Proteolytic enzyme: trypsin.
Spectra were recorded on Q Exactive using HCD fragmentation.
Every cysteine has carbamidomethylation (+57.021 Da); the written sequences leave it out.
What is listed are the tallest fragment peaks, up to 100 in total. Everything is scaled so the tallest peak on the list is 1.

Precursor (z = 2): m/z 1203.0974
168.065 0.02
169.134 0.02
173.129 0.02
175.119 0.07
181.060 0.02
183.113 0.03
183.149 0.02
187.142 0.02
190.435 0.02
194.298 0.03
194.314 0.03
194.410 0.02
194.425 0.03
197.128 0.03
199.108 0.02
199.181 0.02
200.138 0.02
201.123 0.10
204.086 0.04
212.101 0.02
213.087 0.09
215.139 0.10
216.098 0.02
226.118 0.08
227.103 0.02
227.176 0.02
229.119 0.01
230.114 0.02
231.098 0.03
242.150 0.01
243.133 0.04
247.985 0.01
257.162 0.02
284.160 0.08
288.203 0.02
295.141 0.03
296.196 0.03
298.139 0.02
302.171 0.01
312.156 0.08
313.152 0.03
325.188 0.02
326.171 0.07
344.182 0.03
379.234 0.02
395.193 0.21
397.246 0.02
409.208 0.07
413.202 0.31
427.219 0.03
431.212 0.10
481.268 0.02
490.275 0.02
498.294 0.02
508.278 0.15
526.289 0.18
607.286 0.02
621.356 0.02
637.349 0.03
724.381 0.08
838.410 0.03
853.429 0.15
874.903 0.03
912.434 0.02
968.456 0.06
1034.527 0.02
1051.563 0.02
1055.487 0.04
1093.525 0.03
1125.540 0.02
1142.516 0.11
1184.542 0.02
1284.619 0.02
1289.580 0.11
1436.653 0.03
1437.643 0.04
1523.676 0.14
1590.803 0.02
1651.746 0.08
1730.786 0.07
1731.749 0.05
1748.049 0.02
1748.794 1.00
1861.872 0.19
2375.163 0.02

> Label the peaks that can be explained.
175.12 = y1 +R; 288.20 = y2 +I; 490.28 = y4 +AM; 637.35 = y5 +F; 724.38 = y6 +S; 853.43 = y7 +E; 968.46 = y8 +D; 1055.49 = y9 +S; 1142.52 = y10 +S; 1289.58 = y11 +F; 1436.65 = y12 +F; 1523.68 = y13 +S; 1651.75 = y15 +GA; 1748.79 = y16 +P; 874.90 = y16++; 1861.87 = y17 +L; 231.10 = b2 +ET; 431.21 = b4 +VT; 1730.79 = y16-H2O; 1731.75 = y16-NH3; 213.09 = b2-H2O; 312.16 = b3-H2O; 413.20 = b4-H2O; 526.29 = b5-H2O; 302.17 = a3; 173.13 = int(TV-CO); 183.11 = int(TV-H2O); 187.14 = int(TI-CO); 197.13 = int(TI-H2O); 199.18 = int(IL-CO); 201.12 = int(TV); 215.14 = int(TI); 216.10 = int(GAS); 226.12 = int(PGA); 227.18 = int(IL); 295.14 = int(FF); 313.15 = int(PGAS); 607.29 = int(PGASFF)

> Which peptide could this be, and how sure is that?
ETVTILPGASFFSSDESFAMIR (highly likely, 90%)

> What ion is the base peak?
m/z 1748.794, ion y16, the last 16 residues (PGASFFSSDESFAMIR), charge 1+.

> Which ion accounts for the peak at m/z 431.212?
m/z 431.212 is labelled b4, which refers to the first 4 residues (ETVT), charge 1+.

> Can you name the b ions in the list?
b2 and b4.

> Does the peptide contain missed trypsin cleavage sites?
None.